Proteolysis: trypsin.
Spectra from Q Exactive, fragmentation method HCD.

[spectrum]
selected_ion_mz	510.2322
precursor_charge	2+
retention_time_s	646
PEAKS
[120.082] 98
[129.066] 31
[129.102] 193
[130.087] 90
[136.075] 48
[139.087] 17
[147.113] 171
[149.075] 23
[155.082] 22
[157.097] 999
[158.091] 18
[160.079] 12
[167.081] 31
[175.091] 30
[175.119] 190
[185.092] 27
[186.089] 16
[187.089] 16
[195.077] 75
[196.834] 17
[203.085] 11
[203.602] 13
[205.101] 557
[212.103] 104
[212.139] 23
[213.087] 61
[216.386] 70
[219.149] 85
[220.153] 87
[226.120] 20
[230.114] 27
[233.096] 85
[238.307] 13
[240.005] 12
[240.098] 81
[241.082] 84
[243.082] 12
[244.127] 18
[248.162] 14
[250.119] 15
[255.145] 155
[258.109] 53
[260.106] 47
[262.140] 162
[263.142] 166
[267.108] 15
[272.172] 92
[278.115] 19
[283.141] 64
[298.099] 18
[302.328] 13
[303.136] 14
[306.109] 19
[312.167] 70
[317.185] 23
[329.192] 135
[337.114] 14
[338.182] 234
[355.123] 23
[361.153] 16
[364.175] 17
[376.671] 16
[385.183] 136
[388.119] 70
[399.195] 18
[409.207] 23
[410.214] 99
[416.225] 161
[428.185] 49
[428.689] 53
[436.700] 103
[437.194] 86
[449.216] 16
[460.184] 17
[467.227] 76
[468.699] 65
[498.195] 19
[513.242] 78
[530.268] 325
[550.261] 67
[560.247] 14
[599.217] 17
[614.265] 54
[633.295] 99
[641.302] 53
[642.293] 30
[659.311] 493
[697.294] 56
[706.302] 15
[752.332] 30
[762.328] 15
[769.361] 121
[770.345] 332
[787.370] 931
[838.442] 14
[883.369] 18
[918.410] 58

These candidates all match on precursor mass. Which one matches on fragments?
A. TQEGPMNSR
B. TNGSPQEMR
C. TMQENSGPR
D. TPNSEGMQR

Answer: C

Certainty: high, 99%
Annotated peaks: 155.082 (internal GP), 158.091 (y1-NH3+), 175.119 (y1+), 205.101 (a2+), 230.114 (internal QE-CO), 233.096 (b2+), 240.098 (internal QE-H2O), 255.145 (y2-NH3+), 258.109 (internal QE), 260.106 (internal MQ), 272.172 (y2+), 312.167 (y3-NH3+), 329.192 (y3+), 361.153 (b3+), 385.183 (y7-H2O++), 399.195 (y4-NH3+), 416.225 (y4+), 513.242 (y5-NH3+), 530.268 (y5+), 641.302 (y6-H2O+), 659.311 (y6+), 769.361 (y7-H2O+), 770.345 (y7-NH3+), 787.370 (y7+), 918.410 (y8+)